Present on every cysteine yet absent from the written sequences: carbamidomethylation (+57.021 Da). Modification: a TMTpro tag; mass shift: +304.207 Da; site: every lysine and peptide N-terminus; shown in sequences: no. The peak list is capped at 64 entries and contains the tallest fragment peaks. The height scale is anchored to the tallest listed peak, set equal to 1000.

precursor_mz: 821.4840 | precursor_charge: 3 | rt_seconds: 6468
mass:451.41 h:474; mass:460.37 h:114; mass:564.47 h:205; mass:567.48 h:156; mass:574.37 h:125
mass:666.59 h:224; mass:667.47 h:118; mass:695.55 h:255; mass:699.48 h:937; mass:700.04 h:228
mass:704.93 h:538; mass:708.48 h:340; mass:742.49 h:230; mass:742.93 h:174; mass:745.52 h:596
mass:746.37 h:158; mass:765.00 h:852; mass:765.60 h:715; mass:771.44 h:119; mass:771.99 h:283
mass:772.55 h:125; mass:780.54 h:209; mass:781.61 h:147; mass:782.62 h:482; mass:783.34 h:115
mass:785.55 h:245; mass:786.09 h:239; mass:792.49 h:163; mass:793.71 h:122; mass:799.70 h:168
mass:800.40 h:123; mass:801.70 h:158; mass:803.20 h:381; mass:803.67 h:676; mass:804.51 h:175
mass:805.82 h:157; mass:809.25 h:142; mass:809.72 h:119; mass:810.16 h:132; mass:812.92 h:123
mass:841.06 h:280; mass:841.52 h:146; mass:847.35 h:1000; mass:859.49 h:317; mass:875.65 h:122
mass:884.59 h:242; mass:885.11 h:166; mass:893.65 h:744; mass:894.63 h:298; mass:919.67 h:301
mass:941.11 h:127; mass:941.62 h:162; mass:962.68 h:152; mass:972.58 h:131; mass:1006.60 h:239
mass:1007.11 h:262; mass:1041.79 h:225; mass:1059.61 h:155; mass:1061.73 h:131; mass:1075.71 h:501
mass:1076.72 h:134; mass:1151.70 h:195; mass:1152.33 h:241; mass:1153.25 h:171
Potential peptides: {"TFNLIPAVGLNVHSMLK": 0.99}
Mods: only the fixed ones
Precursor mass error: -3.0 ppm
Matched intensity: 26%
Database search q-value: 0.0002
From protein: Large ribosomal subunit protein uL4m (MRPL4, Q9BYD3)
Position in protein: 239-255
Stretches of unproven order: T1-L4, P6-A7, V8-V12
Peak annotations:
y1 +K 451.41
y2 +L 564.47
y3 +M 695.55
y4 +S 782.62
y5 +H 919.67
y5^2 460.37
y12^2 785.55
b4 780.54
b5 +I 893.65
b7 +PA 1061.73
b12^2 772.55
b13^2 +H 841.06
b14^2 +S 884.59
b16^2 +ML 1006.60
a6 962.68
b5-H2O or b14-H2O^2 875.65
b5 isotope 894.63

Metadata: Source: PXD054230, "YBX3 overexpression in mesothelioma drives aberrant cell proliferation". Organism of origin: Homo sapiens. Recorded for this sample: material: cultured cells; extract: OOPS interface (RNA-bound proteins); mixed conditions: mesothelioma patient-derived cell lines 7T, 8T, 13T and healthy primary control cells. Enzymatic digestion was performed using trypsin. Spectra from Orbitrap Fusion Lumos, fragmentation method CID. Fragment masses are of low resolution, good to about 0.5 m/z.